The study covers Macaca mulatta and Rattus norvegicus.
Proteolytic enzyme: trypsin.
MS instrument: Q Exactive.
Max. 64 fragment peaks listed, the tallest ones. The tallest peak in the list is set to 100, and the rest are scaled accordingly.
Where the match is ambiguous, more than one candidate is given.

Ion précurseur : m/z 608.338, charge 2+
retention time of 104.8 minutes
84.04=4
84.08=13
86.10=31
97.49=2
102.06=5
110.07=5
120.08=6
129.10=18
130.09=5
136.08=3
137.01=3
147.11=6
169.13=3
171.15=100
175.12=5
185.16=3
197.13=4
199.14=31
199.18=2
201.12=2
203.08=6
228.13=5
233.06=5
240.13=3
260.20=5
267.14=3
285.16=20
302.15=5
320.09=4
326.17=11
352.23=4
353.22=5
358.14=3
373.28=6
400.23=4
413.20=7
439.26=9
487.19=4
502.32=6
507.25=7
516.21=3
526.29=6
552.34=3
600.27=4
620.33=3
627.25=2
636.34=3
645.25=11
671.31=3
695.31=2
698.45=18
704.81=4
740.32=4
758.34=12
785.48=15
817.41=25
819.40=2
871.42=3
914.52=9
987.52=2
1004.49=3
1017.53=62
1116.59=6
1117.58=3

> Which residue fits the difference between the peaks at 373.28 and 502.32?
Delta = 129.04; match: glutamate (E) (residue mass 129.04).

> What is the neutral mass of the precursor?
With 1.00728 as the proton mass, (m/z − 1.00728) × 2 = 1214.661 Da.

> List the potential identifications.
VVCESPVEIIK (very high, 99%)

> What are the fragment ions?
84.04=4 immonium E-H2O
84.08=13 immonium K-NH3
86.10=31 immonium L/I
97.49=2 none
102.06=5 immonium E
110.07=5 none
120.08=6 none
129.10=18 y1-H2O
130.09=5 y1-NH3
136.08=3 none
137.01=3 none
147.11=6 y1
169.13=3 int. PV-CO
171.15=100 a2
175.12=5 none
185.16=3 none
197.13=4 int. PV
199.14=31 b2
199.18=2 none
201.12=2 none
203.08=6 int. VC
228.13=5 none
233.06=5 int. CE
240.13=3 none
260.20=5 y2
267.14=3 none
285.16=20 none
302.15=5 b3
320.09=4 int. CES
326.17=11 int. PVE
352.23=4 none
353.22=5 none
358.14=3 none
373.28=6 y3
400.23=4 none
413.20=7 int. ESPV
439.26=9 int. PVEI
487.19=4 none
502.32=6 y4
507.25=7 none
516.21=3 none
526.29=6 none
552.34=3 int. PVEII
600.27=4 none
620.33=3 none
627.25=2 none
636.34=3 none
645.25=11 none
671.31=3 none
695.31=2 none
698.45=18 y6
704.81=4 none
740.32=4 none
758.34=12 none
785.48=15 y7
817.41=25 none
819.40=2 none
871.42=3 none
914.52=9 y8
987.52=2 none
1004.49=3 none
1017.53=62 y9
1116.59=6 y10
1117.58=3 none

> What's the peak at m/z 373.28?
m/z: 373.28 | Ion: y3 | Description: the last 3 residues (IIK), charge 1+